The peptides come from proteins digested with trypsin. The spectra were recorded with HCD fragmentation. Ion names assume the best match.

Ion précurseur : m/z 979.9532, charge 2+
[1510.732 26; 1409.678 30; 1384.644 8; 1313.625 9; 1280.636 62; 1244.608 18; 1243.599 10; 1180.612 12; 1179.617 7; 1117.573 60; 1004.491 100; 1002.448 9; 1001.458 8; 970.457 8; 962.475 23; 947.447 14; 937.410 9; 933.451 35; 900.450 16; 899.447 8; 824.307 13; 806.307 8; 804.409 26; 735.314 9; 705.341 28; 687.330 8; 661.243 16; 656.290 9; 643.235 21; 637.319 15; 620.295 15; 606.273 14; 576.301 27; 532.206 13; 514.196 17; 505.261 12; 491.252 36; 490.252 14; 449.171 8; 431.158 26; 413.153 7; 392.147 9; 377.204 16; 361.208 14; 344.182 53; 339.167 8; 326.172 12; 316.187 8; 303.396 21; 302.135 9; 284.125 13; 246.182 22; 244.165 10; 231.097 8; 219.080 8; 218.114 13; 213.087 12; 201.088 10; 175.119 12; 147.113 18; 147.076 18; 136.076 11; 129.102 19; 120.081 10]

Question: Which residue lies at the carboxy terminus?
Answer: K, that is, lysine.

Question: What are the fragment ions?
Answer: y1-18 (129.10), Imm-Y (136.08), y1 (147.11), int(AE) (201.09), b2-18 (213.09), int(AM[Oxidation]) (219.08), b2 (231.10), b3-18 (284.13), b3 (302.14), y3 (377.20), b4-18 (431.16), b4 (449.17), y4 (505.26), b5-18 (532.21), y5 (576.30), b6-18 (661.24), y6-18 (687.33), y6 (705.34), y7 (804.41), b7-18 (824.31), y8 (933.45), y9 (1004.49), y10 (1117.57), y11 (1280.64), y12 (1409.68), y13 (1510.73)

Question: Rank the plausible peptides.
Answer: ETAM[Oxidation]TEYIAEVEAQTEK (very high, 99%)

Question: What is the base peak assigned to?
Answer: m/z 1004.491 represents y9, namely the last 9 residues (AEVEAQTEK), charge 1+.

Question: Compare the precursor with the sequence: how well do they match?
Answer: Compared with the calculated m/z (979.9486), the error amounts to +4.7 ppm.

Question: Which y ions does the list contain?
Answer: y1, y3, y4, y5, y6, y7, y8, y9, y10, y11, y12 and y13.